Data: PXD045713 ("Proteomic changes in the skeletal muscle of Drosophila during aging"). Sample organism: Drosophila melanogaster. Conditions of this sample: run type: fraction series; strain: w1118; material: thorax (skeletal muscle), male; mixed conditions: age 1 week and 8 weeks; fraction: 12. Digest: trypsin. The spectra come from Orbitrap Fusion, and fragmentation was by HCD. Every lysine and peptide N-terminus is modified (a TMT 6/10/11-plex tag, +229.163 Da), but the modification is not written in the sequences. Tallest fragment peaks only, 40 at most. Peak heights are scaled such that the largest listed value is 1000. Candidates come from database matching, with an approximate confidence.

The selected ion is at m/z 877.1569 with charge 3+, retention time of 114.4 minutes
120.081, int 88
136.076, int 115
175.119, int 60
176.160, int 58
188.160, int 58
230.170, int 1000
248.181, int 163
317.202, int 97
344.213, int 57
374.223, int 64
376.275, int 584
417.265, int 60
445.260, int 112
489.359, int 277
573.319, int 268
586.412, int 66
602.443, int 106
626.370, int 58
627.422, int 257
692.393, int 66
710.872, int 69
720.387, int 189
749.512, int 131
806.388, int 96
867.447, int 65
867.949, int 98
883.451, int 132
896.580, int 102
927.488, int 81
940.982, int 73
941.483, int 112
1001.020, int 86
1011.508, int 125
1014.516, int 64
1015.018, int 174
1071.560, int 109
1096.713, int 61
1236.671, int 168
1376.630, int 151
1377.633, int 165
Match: SGAQFYQSYDKFFIIK
Confidence: 99%
Mods: only the fixed ones
Share of listed intensity explained: 77%
Organism: Drosophila melanogaster
Identified fragments: {"120.081": "F immonium", "136.076": "Y immonium", "230.170": "tag ion", "317.202": "b1+", "374.223": "b2+", "376.275": "y1+", "417.265": "a3+", "445.260": "b3+", "489.359": "y2+", "573.319": "b4+", "602.443": "y3+", "627.422": "y6++", "692.393": "a5+", "720.387": "b5+", "749.512": "y4+", "867.447": "b11++", "867.949": "b11++ 13C", "883.451": "b6+", "896.580": "y5+", "940.982": "b12++", "941.483": "b12++ 13C", "1011.508": "b7+", "1014.516": "b13++", "1376.630": "b10+", "1377.633": "b10+ 13C"}